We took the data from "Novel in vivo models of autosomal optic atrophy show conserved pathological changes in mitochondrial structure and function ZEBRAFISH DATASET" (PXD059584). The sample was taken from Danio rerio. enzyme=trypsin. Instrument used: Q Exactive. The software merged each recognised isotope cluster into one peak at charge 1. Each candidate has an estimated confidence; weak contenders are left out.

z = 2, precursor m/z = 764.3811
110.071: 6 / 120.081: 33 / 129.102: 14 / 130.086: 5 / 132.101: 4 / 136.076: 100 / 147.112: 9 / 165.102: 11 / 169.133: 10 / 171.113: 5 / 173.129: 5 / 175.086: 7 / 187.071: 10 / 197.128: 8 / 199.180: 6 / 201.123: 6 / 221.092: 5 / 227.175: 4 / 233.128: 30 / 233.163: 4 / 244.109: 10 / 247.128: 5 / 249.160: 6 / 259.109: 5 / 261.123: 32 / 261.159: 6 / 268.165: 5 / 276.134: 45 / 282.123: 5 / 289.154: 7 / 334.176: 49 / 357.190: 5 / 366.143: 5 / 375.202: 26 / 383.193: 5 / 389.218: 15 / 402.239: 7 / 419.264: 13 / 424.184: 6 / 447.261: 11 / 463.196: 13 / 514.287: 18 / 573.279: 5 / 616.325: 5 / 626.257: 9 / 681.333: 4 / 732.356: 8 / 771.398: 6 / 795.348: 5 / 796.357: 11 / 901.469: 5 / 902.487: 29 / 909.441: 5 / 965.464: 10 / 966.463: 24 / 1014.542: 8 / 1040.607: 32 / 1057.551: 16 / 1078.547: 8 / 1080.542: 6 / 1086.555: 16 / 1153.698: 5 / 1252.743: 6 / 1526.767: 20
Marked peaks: {"immonium Y": 136.076, "b2": 261.123, "a2": 233.128, "y8": 902.487, "y5": 514.287, "y9-H2O": 1086.555, "internal-PYK": 389.218, "internal-PYW(+15.99)": 463.196, "b4": 626.257, "b3": 424.184, "y2": 247.128, "internal-PVAD": 383.193, "internal-PVA": 268.165, "y1": 132.101}
Sequence: YPYW(+15.99)PYKPVADL 0.90
Modified residues: oxidation on W4
Calculated monoisotopic mass: 1526.7446 Da
Share of listed intensity explained: 35%
Bond coverage: 6 of 11
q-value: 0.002
Observed mass: 1526.748 Da